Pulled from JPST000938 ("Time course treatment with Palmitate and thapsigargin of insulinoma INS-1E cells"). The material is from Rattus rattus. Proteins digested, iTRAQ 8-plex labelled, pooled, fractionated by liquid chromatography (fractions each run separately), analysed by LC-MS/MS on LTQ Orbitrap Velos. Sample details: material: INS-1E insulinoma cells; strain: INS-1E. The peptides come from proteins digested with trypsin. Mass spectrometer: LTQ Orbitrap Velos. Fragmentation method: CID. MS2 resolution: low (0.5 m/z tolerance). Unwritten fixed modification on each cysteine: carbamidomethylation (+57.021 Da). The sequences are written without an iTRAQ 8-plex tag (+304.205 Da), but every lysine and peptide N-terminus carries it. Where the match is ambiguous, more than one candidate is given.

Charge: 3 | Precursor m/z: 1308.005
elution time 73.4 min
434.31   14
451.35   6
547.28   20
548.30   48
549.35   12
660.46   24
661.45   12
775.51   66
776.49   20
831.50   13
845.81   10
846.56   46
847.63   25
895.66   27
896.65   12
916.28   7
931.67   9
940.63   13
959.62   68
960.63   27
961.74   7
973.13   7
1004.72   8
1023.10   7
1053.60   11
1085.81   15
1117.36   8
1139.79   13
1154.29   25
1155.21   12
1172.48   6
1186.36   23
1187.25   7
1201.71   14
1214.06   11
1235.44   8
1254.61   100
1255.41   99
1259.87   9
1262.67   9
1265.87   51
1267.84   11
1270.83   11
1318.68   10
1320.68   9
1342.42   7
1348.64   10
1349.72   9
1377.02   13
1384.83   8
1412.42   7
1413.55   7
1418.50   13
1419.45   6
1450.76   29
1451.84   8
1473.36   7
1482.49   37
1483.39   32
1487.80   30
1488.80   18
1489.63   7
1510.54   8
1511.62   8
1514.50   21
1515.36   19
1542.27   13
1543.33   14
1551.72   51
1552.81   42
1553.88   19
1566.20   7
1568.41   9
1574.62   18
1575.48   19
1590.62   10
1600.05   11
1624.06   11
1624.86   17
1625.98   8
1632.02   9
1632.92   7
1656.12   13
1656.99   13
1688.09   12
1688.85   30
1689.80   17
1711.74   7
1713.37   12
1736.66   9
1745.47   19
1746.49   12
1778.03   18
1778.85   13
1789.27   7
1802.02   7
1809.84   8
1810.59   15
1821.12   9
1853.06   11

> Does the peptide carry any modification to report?
Yes. To report: oxidation on M8 and oxidation on M26.

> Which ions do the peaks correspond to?
451.35 (y1), 548.30 (y2), 895.66 (y5), 1551.72 (y11), 1688.85 (y12), 1802.02 (y13), 1482.49 (y23++), 1574.62 (y25++), 1632.02 (y26++), 434.31 (b1), 547.28 (b2), 660.46 (b3), 775.51 (b4), 846.56 (b5), 959.62 (b6), 1318.68 (b9), 1004.72 (b15++), 1186.36 (b18++), 1514.50 (b24++), 1688.09 (b27++), 1736.66 (b28++), 1473.36 (y23-H2O++), 549.35 (y2 13C), 776.49 (b4 13C), 847.63 (b5 13C), 896.65 (y5 13C), 960.63 (b6 13C), 1689.80 (y12 13C)

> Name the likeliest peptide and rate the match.
ELLDALPM[Oxidation]DAYTHGCILHPELTTDSM[Oxidation]IPK 90%

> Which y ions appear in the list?
y1, y2, y5, y11, y12, y13, y23, y25 and y26.